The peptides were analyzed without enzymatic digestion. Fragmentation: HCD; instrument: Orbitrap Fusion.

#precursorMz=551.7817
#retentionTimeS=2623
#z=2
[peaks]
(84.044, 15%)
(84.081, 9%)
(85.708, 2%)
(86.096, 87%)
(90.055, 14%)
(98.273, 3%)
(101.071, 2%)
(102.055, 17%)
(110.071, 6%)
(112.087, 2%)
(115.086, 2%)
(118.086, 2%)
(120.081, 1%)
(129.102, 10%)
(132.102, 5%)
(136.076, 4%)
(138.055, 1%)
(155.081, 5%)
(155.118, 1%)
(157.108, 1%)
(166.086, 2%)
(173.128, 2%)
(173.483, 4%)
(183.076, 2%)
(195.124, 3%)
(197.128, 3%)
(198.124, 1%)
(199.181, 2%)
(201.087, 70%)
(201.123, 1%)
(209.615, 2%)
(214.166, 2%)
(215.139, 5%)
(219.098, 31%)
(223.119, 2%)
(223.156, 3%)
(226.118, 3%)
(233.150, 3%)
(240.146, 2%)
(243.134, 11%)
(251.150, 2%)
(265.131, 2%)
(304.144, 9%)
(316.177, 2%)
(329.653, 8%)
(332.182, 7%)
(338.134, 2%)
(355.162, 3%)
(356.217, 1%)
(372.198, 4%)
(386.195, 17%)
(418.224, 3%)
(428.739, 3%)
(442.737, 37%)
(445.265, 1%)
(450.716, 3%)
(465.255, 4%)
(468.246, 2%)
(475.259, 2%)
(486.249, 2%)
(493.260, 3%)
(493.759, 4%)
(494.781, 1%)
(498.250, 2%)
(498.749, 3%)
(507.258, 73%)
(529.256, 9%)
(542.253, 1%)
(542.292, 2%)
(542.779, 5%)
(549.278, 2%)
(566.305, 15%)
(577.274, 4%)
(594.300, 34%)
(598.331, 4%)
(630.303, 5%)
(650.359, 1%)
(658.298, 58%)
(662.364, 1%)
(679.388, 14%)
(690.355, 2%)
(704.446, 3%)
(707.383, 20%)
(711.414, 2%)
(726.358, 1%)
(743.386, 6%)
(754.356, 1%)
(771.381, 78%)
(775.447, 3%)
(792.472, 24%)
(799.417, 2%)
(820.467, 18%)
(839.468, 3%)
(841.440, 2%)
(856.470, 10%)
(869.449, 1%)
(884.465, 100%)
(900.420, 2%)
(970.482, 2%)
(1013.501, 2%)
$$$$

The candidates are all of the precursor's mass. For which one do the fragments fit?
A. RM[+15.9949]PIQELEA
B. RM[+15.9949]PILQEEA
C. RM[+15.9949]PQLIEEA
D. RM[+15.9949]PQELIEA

D

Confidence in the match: near certain, 99%
Peak assignments: 884.465 -> b7+ | 86.096 -> imm. L/I | 771.381 -> b6+ | 507.258 -> b8++ | 201.087 -> y2-H2O+ | 658.298 -> b5+ | 442.737 -> b7++ | 594.300 -> b5-CH4SO+ | 219.098 -> y2+ | 707.383 -> b6-CH4SO+ | 820.467 -> b7-CH4SO+ | 386.195 -> b6++ | 102.055 -> imm. E | 84.044 -> imm. E-H2O | 90.055 -> y1+ | 243.134 -> int EL | 856.470 -> a7+ | 304.144 -> b2+ | 529.256 -> b4+ | 329.653 -> b5++ | 332.182 -> y3+ | 743.386 -> a6+ | 215.139 -> int EL-CO | 630.303 -> a5+ | 542.779 -> p-H2O++ | 465.255 -> b4-CH4SO+ | 226.118 -> int PQ | 498.749 -> b8-NH3++ | 355.162 -> int PQE | 101.071 -> imm. Q | 112.087 -> imm. R-NH3 | 265.131 -> b4++ | 1013.501 -> b8+ | 799.417 -> y7+ | 240.146 -> b2-CH4SO+ | 498.250 -> b8-H2O++ | 468.246 -> int PQEL | 356.217 -> int ELI | 445.265 -> y4+ | 198.124 -> int PQ-CO | 754.356 -> b6-NH3+